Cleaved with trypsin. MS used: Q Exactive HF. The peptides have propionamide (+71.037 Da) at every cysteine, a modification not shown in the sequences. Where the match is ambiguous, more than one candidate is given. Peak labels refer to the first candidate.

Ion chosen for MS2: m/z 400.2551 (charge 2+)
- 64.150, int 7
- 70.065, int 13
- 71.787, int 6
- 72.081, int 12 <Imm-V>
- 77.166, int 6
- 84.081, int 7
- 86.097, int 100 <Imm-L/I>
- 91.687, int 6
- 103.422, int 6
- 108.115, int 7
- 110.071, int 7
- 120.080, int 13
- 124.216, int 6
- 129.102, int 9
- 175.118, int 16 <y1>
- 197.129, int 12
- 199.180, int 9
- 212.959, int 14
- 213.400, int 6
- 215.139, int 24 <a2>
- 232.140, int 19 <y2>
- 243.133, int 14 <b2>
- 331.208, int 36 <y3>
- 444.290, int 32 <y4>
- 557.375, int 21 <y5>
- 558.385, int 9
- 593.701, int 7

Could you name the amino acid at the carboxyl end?
Arginine [R].

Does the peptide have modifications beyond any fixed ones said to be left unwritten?
Modifications to report: none.

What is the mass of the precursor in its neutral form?
Computed: 798.496 Da. Method: (m/z − 1.00728) × 2.

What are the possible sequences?
ELLLVGR
How sure: confident

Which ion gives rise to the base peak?
m/z: 86.097 | Ion: Imm-L/I | Description: the immonium ion of leucine or isoleucine

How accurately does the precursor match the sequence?
The computed m/z is 400.2554; the error is therefore -0.9 ppm.

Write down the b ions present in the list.
b2.